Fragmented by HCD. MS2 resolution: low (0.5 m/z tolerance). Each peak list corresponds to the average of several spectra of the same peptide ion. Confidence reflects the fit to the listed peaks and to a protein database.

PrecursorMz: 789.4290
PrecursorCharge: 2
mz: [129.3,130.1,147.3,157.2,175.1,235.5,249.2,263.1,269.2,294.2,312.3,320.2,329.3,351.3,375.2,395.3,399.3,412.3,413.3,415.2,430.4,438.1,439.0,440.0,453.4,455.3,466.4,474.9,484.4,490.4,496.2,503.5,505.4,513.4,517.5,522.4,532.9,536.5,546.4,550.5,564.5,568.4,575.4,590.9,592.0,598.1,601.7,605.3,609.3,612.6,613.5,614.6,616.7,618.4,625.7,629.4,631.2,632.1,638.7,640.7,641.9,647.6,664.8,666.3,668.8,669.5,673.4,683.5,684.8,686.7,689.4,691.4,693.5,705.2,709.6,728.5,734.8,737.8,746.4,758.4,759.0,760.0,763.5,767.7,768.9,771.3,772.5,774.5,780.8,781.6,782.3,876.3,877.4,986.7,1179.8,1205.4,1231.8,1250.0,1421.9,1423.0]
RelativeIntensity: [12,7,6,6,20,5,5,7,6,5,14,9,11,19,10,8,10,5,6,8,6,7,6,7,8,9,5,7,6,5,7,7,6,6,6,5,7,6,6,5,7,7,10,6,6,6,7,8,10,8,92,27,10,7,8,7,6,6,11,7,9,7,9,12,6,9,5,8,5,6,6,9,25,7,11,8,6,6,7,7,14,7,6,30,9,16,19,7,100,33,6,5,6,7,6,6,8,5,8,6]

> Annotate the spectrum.
y1 at 175.1, y3 at 329.3, y4 at 430.4, y7 at 673.4, y8 at 772.5, y9^2 at 455.3, y12 at 1179.8, y14 at 1421.9, b3 at 399.3, b4 at 513.4, b6 at 669.5, y1-18 at 157.2, y3-17 at 312.3, y4-18 at 412.3, y4-17 at 413.3, b4-17 at 496.2, b9-18 at 986.7, b12-18 at 1231.8, a1 at 129.3, precursor-18^2 at 780.8, y14 13C at 1423.0

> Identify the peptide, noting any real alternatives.
RLENGVHVVSGTPGR
Probability: 0.99

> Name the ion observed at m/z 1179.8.
m/z 1179.8 = y12; the last 12 residues (NGVHVVSGTPGR), charge 1+.

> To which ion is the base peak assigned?
The identity of the m/z 780.8 peak is precursor-18^2: the whole peptide after loss of water.

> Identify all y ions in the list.
y1, y3, y4, y7, y8, y9, y12 and y14.

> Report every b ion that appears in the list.
b3, b4 and b6.